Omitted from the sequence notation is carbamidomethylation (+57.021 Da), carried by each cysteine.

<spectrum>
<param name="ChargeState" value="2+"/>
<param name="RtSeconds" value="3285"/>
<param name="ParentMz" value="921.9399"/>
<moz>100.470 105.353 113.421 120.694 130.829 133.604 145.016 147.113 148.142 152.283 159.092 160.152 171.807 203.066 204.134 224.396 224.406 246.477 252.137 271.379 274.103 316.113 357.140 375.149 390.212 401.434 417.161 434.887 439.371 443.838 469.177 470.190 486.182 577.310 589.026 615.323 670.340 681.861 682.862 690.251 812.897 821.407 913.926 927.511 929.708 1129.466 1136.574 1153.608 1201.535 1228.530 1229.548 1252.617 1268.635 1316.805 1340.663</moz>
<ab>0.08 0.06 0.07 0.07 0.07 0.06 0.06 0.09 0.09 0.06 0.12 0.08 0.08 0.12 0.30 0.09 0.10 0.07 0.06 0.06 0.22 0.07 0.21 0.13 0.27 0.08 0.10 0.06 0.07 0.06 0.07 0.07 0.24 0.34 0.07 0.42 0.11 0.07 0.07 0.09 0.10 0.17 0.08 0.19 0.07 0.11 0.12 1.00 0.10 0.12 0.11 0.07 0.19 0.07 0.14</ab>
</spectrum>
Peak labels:
y1	147.113
y2	204.134
y3	390.212
y5	615.323
y8	927.511
y10	1153.608
y10^2	577.310
y11	1268.635
y12^2	670.340
b2	203.066
b3	274.103
b4	375.149
b7	690.251
b11	1129.466
b12	1228.530
y10-NH3	1136.574
b4-H2O	357.140
b5-H2O	486.182
internal EAD	316.113
internal DATE	417.161
imm(W)	159.092
Candidates, best first:
* SDATEADPEGRVPQWGK - 90%
Formula: C78H119N23O29
Error: +5.9 ppm
Matched intensity: 63%
Cleavages seen: 12 of 16
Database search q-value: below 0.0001
Source protein: Thylakoid lumenal 29 kDa protein, chloroplastic (TL29, P82281)
Residues whose order the peaks leave open: S1-D2, P8-E9, G10-R11, P13-Q14

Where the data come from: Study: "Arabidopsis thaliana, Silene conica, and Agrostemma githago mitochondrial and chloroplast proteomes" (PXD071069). The study asks how loss of mitochondrial tRNA and ribosomal protein genes has reshaped the mitochondrial translation machinery, by comparing proteomes of purified mitochondria, purified chloroplasts and total leaf tissue across flowering plants with different mitochondrial gene content. Two biological replicates were taken per species and sample type. This subset holds the Arabidopsis thaliana purified chloroplast replicates. Sample details: organism: Arabidopsis thaliana; strain: Col-0; material: purified chloroplasts from rosette leaves; time: about 9 weeks after sowing; medium: potting mix, short day (10 h light); extract: PreOmics iST lysis, S-trap tryptic digest. The protease used was trypsin. Fragmentation was carried out by HCD, with Q Exactive HF as the instrument.